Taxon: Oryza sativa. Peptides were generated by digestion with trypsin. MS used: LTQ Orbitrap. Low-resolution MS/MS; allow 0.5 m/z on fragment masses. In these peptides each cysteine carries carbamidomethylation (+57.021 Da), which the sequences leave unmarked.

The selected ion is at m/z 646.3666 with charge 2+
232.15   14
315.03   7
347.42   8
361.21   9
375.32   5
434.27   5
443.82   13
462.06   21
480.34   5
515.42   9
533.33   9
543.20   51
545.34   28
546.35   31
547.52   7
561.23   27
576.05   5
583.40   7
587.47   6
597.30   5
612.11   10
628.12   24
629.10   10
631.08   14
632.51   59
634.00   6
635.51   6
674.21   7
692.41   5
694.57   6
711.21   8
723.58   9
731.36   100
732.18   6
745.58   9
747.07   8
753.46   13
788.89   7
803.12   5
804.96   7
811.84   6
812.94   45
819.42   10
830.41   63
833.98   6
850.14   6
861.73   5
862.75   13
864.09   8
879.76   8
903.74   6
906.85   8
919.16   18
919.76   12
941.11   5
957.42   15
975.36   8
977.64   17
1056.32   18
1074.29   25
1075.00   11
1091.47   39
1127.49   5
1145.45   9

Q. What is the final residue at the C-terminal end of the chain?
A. Lysine, i.e. K.

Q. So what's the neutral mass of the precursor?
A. 1290.719 Da, the result of (m/z minus 1.00728) times 2.

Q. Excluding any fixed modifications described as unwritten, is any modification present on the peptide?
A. Modifications to report: none.

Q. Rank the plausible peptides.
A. SINFVVSDLVAK
Reliability: near certain
Lower-ranked matches: none in contention

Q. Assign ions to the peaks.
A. 315.03 b3+ | 434.27 a4+ | 462.06 b4+ | 533.33 a5+ | 543.20 b5-H2O+ | 545.34 y5+ | 546.35 y10++ | 561.23 b5+ | 632.51 y6+ | 731.36 y7+ | 732.18 y7+ M+1 | 830.41 y8+ | 957.42 b9-H2O+ | 975.36 b9+ | 977.64 y9+ | 1091.47 y10+ | 1127.49 b11-H2O+ | 1145.45 b11+

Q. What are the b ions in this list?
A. b3, b4, b5, b9 and b11.

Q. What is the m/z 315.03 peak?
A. m/z 315.03 corresponds to b3+, i.e. the first 3 residues (SIN), charge 1+.

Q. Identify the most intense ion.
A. The m/z 731.36 peak is y7+, meaning the last 7 residues (VSDLVAK), charge 1+.

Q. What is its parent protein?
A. 33-kDa secretory protein (Os08g0136300, A0A0P0XBH0), residues 56 to 67; it is shared, with other genes numbering 1.